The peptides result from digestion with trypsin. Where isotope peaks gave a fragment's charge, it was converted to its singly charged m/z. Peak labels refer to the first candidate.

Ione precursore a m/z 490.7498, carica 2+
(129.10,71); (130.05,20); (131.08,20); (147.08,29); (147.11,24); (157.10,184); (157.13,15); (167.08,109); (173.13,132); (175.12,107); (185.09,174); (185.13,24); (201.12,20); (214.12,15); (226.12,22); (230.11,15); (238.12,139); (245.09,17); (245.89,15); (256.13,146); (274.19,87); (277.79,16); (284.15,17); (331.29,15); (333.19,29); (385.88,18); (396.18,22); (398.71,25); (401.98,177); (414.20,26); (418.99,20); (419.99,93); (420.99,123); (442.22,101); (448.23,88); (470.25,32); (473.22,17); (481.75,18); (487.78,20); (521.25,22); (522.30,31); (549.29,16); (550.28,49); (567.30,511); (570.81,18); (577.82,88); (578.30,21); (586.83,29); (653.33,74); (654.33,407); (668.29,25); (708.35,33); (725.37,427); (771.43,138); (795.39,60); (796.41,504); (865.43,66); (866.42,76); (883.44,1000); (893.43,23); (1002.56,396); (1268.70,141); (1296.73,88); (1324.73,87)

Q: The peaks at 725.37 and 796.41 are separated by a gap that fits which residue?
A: The match is alanine (A): gap 71.04, residue mass 71.04.

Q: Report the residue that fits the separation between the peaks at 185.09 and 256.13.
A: A difference of 71.04 is observed; it matches alanine (A), residue mass 71.04.

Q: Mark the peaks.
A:
ion	m/z
a2+	157.10
b2-H2O+	167.08
y1+	175.12
b2+	185.09
int. SAA	230.11
b3-H2O+	238.12
b3+	256.13
y5++	284.15
y3+	333.19
y8++	398.71
b5+	414.20
y9++	442.22
y4+	470.25
y5-H2O+	549.29
y5-NH3+	550.28
y5+	567.30
y6+	654.33
y7+	725.37
y8+	796.41
y9-H2O+	865.43
y9-NH3+	866.42
y9+	883.44

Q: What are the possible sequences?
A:
  PSAASPHSAR (prob. 99%)